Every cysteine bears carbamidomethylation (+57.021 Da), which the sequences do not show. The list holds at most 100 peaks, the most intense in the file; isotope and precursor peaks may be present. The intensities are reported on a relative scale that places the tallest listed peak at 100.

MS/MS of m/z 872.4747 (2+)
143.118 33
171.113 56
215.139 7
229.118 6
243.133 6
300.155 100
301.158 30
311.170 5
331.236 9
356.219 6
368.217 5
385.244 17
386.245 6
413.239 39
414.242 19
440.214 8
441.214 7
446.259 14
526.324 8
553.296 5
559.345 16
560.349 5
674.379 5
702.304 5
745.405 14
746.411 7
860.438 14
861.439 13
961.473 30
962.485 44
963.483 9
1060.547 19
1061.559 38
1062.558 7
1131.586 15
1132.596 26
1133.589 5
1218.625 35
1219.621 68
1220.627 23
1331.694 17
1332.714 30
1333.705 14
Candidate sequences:
1) AVEILSAVTDADLDALK [99%]
PTMs: none; Calculated monoisotopic mass: 1742.9302 Da; Explained intensity: 65%; From protein: Aminomethyltransferase (gcvT, A0A9R0U761); Taxon: Amycolatopsis mediterranei; Order not shown by the fragments: A1-V2, A15-K17
Peaks accounted for: {"300.155": "b3", "171.113": "b2", "413.239": "b4", "1218.625": "y12", "143.118": "a2", "301.158": "b3 13C", "961.473": "y9", "1060.547": "y10", "414.242": "b4 13C", "385.244": "a4", "1331.694": "y13", "559.345": "y5", "1131.586": "y11", "446.259": "y4", "745.405": "y7", "860.438": "y8", "861.439": "y8 13C", "331.236": "y3", "526.324": "b5", "746.411": "y7 13C", "215.139": "int. EI-CO", "386.245": "a4 13C", "243.133": "int. EI", "229.118": "int. VE", "356.219": "int. EIL", "674.379": "y6", "560.349": "y5 13C"}

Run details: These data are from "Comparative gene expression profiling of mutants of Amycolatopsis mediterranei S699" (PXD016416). Derived from Amycolatopsis mediterranei S699. Proteolysis: trypsin. The instrument used was Q Exactive.